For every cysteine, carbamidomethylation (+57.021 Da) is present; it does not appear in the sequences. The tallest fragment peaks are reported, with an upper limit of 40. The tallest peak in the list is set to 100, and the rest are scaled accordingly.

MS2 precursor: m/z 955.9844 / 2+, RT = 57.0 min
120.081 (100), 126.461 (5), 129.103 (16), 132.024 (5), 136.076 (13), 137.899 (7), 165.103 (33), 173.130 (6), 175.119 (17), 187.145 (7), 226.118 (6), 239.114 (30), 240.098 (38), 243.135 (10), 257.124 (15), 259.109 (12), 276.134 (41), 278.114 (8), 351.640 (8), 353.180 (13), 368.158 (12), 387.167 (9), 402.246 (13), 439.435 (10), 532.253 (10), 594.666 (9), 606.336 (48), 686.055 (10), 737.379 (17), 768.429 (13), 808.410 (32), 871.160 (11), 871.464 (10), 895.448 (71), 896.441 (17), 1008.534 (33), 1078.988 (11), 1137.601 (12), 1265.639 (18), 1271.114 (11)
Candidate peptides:
#1 FQQQLEQLSAMGFLNR selected as M+1 (0.90)
Chemical formula: C84H132N24O25S | Bonds covered: 10 of 15 | Protein's organism: Homo sapiens | Order not shown by the fragments: F1-Q2, E6-Q7, G12-F13, L14-N15
Annotation: 120.081 Imm-F, 175.119 y1, 243.135 int. LE, 257.124 int. QQ, 259.109 b2-NH3, 276.134 b2, 387.167 b3-NH3, 402.246 y3, 532.253 b4, 606.336 y5, 737.379 y6, 808.410 y7, 895.448 y8, 1008.534 y9, 1265.639 y11

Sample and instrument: The sample was prepared from Homo sapiens. The protease here was trypsin. The technique used to fragment the peptides was HCD.